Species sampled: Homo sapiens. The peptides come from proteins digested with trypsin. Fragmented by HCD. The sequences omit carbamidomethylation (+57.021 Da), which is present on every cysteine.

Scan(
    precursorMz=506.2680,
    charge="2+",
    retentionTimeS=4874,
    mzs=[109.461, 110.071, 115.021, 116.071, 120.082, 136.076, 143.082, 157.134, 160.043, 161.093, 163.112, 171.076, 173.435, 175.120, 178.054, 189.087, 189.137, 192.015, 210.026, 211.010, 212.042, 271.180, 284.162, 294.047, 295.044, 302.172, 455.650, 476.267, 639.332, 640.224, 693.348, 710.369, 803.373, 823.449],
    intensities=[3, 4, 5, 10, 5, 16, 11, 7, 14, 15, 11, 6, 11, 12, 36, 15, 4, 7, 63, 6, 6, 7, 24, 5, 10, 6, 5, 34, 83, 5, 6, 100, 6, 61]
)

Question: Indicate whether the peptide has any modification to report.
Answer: No, none.

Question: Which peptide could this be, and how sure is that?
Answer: STLAYGMLR - 99%

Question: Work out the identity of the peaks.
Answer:
175.120  y1
476.267  y4
639.332  y5
710.369  y6
823.449  y7
189.087  b2
302.172  b3
271.180  y2-NH3
693.348  y6-NH3
171.076  b2-H2O
284.162  b3-H2O
161.093  a2
136.076  immonium Y

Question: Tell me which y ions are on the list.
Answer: y1, y4, y5, y6 and y7.

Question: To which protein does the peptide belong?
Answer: tRNA (guanine(6)-N(2))-methyltransferase THUMP3 (THUMPD3, Q9BV44), residues 305 to 313.

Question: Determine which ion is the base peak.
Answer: The peak at m/z 710.369 is y6: the last 6 residues (AYGMLR), charge 1+.

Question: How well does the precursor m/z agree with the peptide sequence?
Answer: The theoretical value, m/z 506.2682, yields a relative error of -0.4 ppm.